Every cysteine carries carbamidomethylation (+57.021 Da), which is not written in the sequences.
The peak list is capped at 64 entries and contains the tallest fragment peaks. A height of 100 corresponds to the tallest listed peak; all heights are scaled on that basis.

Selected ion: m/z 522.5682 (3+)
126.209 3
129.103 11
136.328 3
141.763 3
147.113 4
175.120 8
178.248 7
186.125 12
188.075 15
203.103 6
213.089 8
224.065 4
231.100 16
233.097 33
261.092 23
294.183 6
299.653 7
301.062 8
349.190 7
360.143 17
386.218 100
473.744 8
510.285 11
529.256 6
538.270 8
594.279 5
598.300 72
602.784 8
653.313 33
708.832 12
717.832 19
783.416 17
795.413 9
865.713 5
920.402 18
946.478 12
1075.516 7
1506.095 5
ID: METEEYGKPDPNR
Assignment confidence: very strong
Could also be: n/a
Modified residues: none
Matched intensity: 80%
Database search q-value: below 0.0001
Measured neutral mass: 1564.683 Da
Stretches of unproven order: G7-K8, P9-D10, P11-N12
Explained peaks: 386.22 [y3]; 598.30 [y5]; 233.10 [a2]; 653.31 [y11++]; 261.09 [b2]; 717.83 [y12++]; 360.14 [int. ETE]; 783.42 [y7]; 231.10 [int. ET]; 186.13 [int. GK]; 708.83 [y12-H2O++]; 946.48 [y8]; 602.78 [y10++]; 213.09 [int. PD]; 473.74 [y8++]; 538.27 [y9++]; 175.12 [y1]; 299.65 [y5++]; 1075.52 [y9]; 349.19 [int. YGK]; 529.26 [y9-H2O++]; 203.10 [int. ET-CO]; 594.28 [y10-NH3++]

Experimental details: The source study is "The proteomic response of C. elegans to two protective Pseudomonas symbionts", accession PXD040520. Species: Caenorhabditis elegans. Sample conditions: material: whole body; genotype: wild type; treatment: Pseudomonas lurida MYb11; time: 12 h post L4 (young adult); medium: peptone-free medium plates. Peptides were produced with trypsin as the protease. Spectra from Orbitrap Fusion Lumos, fragmentation method HCD.